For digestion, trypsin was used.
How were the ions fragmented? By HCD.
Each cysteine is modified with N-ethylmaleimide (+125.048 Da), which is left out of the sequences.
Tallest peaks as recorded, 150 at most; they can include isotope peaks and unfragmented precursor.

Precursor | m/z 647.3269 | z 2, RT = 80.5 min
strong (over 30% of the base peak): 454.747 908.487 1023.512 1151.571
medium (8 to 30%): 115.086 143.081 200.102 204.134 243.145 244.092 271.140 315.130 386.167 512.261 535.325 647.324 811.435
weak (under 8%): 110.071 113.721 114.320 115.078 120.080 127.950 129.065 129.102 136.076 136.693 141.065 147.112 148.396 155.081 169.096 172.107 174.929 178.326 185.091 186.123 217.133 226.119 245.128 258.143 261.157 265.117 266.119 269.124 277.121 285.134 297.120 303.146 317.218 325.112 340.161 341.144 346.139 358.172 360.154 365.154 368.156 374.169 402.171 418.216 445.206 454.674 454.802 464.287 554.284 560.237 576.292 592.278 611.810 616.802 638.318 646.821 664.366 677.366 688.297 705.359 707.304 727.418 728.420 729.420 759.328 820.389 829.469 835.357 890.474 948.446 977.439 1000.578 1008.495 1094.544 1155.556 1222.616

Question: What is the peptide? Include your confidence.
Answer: AAGADPFEAFLGK
Confidence: 0.99

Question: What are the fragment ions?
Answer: y8 (908.487) | y9 (1023.512) | y11 (1151.571) | y8(2+) (454.747) | b3 (200.102) | b5 (386.167) | b2 (143.081) | a2 (115.086) | GAD internal (244.092) | prec(2+) (647.324) | a4 (243.145) | AGAD internal (315.130) | y9(2+) (512.261) | y2 (204.134) | y5 (535.325) | y7 (811.435) | b4 (271.140) | y6 (664.366) | y10 (1094.544) | y4 (464.287) | y3 (317.218) | y12(2+) (611.810) | PFEAFL internal (705.359) | AG internal (129.065) | PFEAF internal (592.278) | PFEA internal (445.206) | a5 (358.172) | prec-H2O(2+) (638.318) | y1 (147.112) | PFE internal (374.169) | GADP internal (341.144) | y11(2+) (576.292) | y12 (1222.616) | b10 (977.439) | b5-H2O (368.156) | b8 (759.328) | y1-H2O (129.102) | PF internal (245.128) | imm F (120.080) | y8-H2O (890.474) | PF-CO internal (217.133) | DPF internal (360.154) | y2-H2O (186.123) | a3 (172.107)